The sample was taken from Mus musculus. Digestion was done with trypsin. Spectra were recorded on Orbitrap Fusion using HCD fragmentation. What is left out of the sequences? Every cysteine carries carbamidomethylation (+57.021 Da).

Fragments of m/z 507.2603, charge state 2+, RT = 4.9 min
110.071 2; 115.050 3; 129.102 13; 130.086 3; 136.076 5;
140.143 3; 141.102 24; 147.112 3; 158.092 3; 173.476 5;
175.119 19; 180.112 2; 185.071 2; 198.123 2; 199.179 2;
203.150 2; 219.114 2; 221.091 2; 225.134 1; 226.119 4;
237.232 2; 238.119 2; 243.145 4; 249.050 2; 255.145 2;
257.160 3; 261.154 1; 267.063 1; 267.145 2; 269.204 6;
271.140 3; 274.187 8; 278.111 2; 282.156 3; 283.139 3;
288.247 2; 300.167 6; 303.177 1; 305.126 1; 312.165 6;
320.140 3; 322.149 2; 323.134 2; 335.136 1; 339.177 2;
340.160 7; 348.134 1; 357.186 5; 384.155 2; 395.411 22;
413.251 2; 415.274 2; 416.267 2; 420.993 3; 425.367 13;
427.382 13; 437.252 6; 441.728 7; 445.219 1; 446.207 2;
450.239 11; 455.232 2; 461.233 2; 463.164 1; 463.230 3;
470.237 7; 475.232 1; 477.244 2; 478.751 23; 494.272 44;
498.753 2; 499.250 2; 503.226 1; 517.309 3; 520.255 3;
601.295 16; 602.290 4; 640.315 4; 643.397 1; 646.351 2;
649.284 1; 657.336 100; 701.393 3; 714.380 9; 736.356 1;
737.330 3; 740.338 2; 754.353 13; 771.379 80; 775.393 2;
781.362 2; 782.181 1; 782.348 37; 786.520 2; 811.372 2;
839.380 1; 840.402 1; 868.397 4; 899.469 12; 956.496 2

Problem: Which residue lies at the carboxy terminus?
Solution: Arginine, R.

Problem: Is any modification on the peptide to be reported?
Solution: Yes, this peptide carries a diglycine remnant of ubiquitin on K1.

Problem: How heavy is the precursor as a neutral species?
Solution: 1012.506 Da, which is the difference m/z − 1.00728 multiplied by 2.

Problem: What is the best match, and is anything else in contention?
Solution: K(gg)NYGYVR
Confidence in the match: 99%

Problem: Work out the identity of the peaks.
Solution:
175.12: y1 +R
274.19: y2 +V
437.25: y3 +Y
494.27: y4 +G
657.34: y5 +Y
771.38: y6 +N
357.19: b2 +K(gg)N
520.26: b3 +Y
740.34: b5 +GY
158.09: y1-NH3
257.16: y2-NH3
477.24: y4-NH3
640.32: y5-NH3
754.35: y6-NH3
339.18: b2-H2O
340.16: b2-NH3
503.23: b3-NH3
498.75: precursor-NH3++
221.09: int. YG
278.11: int. NY
335.14: int. NYG
384.16: int. YGY
136.08: imm Y

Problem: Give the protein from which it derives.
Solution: Glycerol-3-phosphate acyltransferase 1, mitochondrial (Gpam, Q61586), residues 391 to 397.

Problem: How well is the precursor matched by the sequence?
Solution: The theoretical value, m/z 507.2618, yields a relative error of -2.9 ppm.

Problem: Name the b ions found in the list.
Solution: b2, b3 and b5.

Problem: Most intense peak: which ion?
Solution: m/z 657.336 is y5: the last 5 residues (YGYVR), charge 1+.